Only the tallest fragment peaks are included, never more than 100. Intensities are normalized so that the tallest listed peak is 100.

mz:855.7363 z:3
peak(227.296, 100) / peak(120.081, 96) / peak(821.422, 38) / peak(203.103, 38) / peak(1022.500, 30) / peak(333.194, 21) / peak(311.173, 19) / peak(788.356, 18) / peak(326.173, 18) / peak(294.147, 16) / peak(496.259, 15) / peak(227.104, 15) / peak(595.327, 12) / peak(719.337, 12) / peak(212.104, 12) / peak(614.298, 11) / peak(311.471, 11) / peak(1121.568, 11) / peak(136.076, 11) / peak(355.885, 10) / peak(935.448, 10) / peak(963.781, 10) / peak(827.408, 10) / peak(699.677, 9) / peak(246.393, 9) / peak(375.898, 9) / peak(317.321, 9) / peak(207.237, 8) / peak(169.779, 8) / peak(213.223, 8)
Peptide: NPVSSFSSFQEFSVSNPEVYWK (highly likely)
Chemical formula: C119H165N27O37; Precursor mass error: +0.4 ppm
Fragment ions: imm(F) (120.081), y6 (821.422), y8 (1022.500), y2 (333.194), b3 (311.173), b8-H2O (788.356), internal PEV (326.173), b3-NH3 (294.147), y3 (496.259), internal PE (227.104), y4 (595.327), b7 (719.337), b2 (212.104), b6-H2O (614.298), y9 (1121.568), imm(Y) (136.076)

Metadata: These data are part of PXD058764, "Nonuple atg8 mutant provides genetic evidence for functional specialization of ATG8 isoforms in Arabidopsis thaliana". In terms of species, the sample is from Arabidopsis thaliana. The sample: strain: Col-0; material: seedlings, 7-day-old; extract: streptavidin pull-down of biotinylated proteins, on-bead trypsin digest. Protein digestion was performed with trypsin. How were the spectra acquired? On Orbitrap Exploris 480, using HCD.